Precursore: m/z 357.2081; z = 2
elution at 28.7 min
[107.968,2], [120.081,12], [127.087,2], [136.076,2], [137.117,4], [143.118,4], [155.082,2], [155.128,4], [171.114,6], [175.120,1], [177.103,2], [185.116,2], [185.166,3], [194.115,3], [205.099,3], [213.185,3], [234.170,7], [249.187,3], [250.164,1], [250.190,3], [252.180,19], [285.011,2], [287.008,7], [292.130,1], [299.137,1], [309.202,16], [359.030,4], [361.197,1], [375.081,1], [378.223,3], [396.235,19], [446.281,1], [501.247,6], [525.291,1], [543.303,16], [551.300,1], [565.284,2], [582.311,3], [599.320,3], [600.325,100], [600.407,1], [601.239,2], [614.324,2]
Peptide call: IGFSGPK[Label:13C(6)15N(2)]
Est. probability: 99%
Modifications: a heavy SILAC label on K7; Chemical formula: C27[13C]6H52N6[15N]2O9; Theoretical neutral mass: 712.3999 Da; Precursor mass error: +2.4 ppm; Backbone bonds with an ion: 6 of 6; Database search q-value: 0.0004; Precursor neutral mass: 712.402 Da; Order not shown by the fragments: none
Peak assignments: 600.325 (y6); 396.235 (y4); 252.180 (y2); 309.202 (y3); 543.303 (y5); 120.081 (immonium F); 234.170 (y2-H2O); 171.114 (b2); 143.118 (a2); 137.117 (y1-H2O); 155.128 (y1); 582.311 (y6-H2O); 378.223 (y4-H2O); 205.099 (GF internal); 177.103 (GF-CO internal); 155.082 (GP internal); 127.087 (GP-CO internal); 292.130 (GFS internal); 525.291 (y5-H2O)

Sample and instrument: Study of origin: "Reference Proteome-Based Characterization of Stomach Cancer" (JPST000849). The material is from Homo sapiens. Experimental condition: strain: SNU-5; material: cells; health: stomach cancer; fraction: fraction 7. The digesting enzyme was trypsin. Spectra were recorded on Q Exactive using HCD fragmentation.